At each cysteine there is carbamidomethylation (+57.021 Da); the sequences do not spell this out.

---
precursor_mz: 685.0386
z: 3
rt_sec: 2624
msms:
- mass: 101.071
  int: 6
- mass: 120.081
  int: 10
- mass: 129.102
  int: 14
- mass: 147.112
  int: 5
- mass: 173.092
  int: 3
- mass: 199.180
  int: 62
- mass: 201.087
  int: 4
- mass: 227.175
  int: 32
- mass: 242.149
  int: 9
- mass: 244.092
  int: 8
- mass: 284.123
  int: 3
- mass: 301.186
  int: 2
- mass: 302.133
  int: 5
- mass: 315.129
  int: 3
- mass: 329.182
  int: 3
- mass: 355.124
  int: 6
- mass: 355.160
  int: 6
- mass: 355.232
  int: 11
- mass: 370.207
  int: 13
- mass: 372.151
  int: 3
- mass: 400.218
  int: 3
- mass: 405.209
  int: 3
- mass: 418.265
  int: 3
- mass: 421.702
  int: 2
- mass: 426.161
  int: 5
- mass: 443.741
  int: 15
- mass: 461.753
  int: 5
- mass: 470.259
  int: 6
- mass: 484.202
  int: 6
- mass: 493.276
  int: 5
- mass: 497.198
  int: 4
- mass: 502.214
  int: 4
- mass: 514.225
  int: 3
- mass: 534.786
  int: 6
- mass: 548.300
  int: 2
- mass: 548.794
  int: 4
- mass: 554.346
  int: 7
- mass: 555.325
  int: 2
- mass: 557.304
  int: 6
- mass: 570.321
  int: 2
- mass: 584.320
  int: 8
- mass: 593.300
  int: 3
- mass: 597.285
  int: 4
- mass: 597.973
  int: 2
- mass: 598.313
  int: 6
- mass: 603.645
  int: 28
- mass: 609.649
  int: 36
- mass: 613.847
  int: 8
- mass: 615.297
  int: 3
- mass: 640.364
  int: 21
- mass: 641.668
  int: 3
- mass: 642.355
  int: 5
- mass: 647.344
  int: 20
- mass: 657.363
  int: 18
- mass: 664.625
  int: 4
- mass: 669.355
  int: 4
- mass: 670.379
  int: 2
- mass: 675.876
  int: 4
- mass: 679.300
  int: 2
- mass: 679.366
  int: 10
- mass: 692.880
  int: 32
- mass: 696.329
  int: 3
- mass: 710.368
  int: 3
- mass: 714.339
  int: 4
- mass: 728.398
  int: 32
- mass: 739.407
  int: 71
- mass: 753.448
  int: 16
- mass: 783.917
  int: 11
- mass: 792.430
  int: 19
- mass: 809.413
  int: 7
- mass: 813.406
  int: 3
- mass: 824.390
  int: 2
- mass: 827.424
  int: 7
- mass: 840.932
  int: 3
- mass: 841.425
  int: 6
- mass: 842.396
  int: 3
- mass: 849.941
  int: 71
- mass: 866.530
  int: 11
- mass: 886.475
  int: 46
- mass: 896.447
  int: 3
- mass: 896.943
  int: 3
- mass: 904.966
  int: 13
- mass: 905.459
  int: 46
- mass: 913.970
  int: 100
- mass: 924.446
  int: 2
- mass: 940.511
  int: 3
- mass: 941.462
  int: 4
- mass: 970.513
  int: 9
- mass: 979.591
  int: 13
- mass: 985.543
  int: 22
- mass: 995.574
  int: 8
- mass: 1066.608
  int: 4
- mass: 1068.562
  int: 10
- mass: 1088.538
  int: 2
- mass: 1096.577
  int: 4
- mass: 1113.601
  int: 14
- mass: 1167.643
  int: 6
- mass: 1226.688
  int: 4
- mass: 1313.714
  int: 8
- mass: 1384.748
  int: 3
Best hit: LLQDQAASLQVFPSHSALK (0.99)
PTMs: none | Formula: C92H149N25O28 | Monoisotopic mass: 2052.1004 Da | Intensity explained: 79% | Backbone bonds with an ion: 16 of 18 | Measured neutral mass: 2052.094 Da | Order not shown by the fragments: S16-L18
Peak annotations:
m/z 101.07: imm Q
m/z 120.08: imm F
m/z 129.10: y1-H2O
m/z 147.11: y1
m/z 199.18: a2
m/z 227.18: b2
m/z 242.15: internal LQ
m/z 244.09: internal QD
m/z 315.13: internal DQA
m/z 329.18: internal SLQ
m/z 355.23: b3
m/z 370.21: y7++
m/z 372.15: internal QDQ
m/z 400.22: internal ASLQ
m/z 418.27: y4
m/z 443.74: y8++
m/z 470.26: b4
m/z 493.28: y9++
m/z 548.30: y10-H2O++
m/z 548.79: y10-NH3++
m/z 555.33: y5
m/z 557.30: y10++
m/z 570.32: a5
m/z 593.30: internal PSHSAL
m/z 598.31: b5
m/z 609.65: y17+++
m/z 613.85: y11++
m/z 642.36: y6
m/z 647.34: y18+++
m/z 657.36: y12++
m/z 669.36: b6
m/z 679.37: parent-NH3+++
m/z 692.88: y13++
m/z 728.40: y14++
m/z 739.41: y7
m/z 783.92: y15-NH3++
m/z 792.43: y15++
m/z 809.41: b8-H2O
m/z 827.42: b8
m/z 840.93: y16-H2O++
m/z 841.43: y16-NH3++
m/z 849.94: y16++
m/z 886.48: y8
m/z 904.97: y17-H2O++
m/z 905.46: y17-NH3++
m/z 913.97: y17++
m/z 940.51: b9
m/z 970.51: y18++
m/z 985.54: y9
m/z 1068.56: b10
m/z 1096.58: y10-NH3
m/z 1113.60: y10
m/z 1167.64: b11
m/z 1226.69: y11
m/z 1313.71: y12
m/z 1384.75: y13

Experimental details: Conditions of this sample: run type: standard. Peptide fragmentation: HCD. The peptides are synthetic standards.